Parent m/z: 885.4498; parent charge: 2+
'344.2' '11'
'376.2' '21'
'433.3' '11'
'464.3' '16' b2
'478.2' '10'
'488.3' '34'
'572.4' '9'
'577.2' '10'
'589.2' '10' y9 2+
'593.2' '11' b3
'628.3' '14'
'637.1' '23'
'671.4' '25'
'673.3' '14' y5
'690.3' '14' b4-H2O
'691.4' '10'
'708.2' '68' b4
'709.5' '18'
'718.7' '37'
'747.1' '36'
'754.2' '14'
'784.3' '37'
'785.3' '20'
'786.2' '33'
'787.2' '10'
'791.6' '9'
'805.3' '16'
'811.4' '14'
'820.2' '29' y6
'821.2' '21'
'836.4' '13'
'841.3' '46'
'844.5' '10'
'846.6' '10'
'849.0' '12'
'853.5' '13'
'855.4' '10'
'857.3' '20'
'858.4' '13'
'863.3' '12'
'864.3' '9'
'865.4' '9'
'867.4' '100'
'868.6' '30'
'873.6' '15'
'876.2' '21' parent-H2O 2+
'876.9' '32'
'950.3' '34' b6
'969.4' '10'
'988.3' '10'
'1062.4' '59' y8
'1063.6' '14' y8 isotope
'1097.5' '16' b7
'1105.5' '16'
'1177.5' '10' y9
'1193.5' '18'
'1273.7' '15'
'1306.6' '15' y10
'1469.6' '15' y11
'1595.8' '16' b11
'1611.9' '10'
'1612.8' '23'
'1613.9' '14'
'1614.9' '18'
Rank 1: (tmt)-AYEDLEFQQLER
Posterior probability: 0.99
Also possible: -
Formula: C76[13C]4H121N18[15N]O26
Theoretical neutral mass: 1768.8835 Da
Error: +0.9 ppm
Matched intensity: 28%
Cleavages seen: 7 of 11
Organism: Homo sapiens
Residues the ladder does not order: L5-E6, Q8-E11

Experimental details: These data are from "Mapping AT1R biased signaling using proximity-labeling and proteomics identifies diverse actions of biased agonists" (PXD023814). In terms of species, the sample is from Homo sapiens. The sample: material: cells (streptavidin-enriched proximity-labeled proteins); genotype: doxycycline-inducible AT1R-APEX overexpression; extract: biotin-streptavidin enrichment; method: TMT multiplexed labeling, Orbitrap. Proteins were proteolysed with trypsin. Peptide fragmentation: CID. MS2 resolution: low (0.5 m/z tolerance).